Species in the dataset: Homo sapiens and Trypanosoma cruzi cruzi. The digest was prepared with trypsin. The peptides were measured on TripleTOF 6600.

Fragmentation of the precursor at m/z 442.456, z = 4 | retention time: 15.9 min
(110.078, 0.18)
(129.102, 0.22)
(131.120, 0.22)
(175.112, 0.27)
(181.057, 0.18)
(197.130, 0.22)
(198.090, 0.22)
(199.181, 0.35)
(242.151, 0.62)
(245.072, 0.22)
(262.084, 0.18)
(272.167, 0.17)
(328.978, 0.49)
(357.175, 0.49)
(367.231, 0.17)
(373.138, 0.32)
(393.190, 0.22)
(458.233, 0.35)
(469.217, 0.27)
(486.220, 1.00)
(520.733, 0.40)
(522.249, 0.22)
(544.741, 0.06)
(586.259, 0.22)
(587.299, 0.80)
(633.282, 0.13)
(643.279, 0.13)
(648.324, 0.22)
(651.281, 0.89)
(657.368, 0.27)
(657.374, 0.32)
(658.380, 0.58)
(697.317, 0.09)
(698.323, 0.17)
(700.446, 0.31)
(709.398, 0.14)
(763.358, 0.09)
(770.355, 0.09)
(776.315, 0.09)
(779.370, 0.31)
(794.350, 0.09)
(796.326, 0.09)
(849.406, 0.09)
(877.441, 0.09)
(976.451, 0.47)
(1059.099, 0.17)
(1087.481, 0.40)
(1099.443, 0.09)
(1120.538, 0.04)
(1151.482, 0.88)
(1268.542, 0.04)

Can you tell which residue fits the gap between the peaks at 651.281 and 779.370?
Taking the difference yields 128.089, in agreement with lysine (K), residue mass 128.095.

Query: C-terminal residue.
Arginine, written R.

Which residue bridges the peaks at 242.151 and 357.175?
Measured gap 115.024 versus residue mass 115.027: a match to aspartate (D).

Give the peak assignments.
b2: 242.151
b3: 357.175
QDE internal: 373.138
y3: 393.190
y4-CH4SO: 458.233
b4: 486.220
y8++: 520.733
y5: 651.281
y11-NH3++: 697.317
y6: 779.370
y8-CH4SO: 976.451
y9-NH3: 1151.482

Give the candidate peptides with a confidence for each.
LQDEIQNM(ox)KEEM(ox)AR, very strong